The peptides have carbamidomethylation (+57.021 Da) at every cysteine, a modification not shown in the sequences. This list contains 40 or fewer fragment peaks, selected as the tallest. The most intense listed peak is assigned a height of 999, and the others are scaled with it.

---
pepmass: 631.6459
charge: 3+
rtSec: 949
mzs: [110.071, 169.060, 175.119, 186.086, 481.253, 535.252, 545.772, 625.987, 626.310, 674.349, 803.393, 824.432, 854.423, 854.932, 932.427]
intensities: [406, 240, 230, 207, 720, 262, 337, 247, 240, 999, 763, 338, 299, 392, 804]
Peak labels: 175.12 y1; 674.35 y6; 803.39 y7; 932.43 y8; 535.25 y9++; 854.42 y15++; 186.09 b2; 824.43 b8; 481.25 b9++; 545.77 b10++; 626.31 y11-H2O++; 169.06 b2-NH3; 110.07 imm(H); 854.93 y15++ 13C
Sequence: GQGQRPVTHEEGEELAR - 0.90
Modifications: none; Chemical formula: C77H125N27O29; Monoisotopic mass: 1891.9137 Da; Precursor mass error: +1.2 ppm; Intensity explained: 96%; Backbone bonds with an ion: 6 of 16; Neutral mass: 1891.916 Da; Residues whose order the peaks leave open: G1-Q2, G3-T8, G12-A16

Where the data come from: Virions purified by sucrose gradient, lysed in 0.5% SDS at 65°C, TCA precipitated, reduced with DTT, alkylated with iodoacetamide, trypsin digested; nanoLC-MS/MS on EASY-nLC 1200 with Q Exactive Plus, Mascot search. Recorded for this sample: organism: Medusavirus; material: purified virus particles; extract: whole virion proteins, tryptic digest; genome: AP018495. The proteins underwent trypsin digestion. The data come from Q Exactive Plus.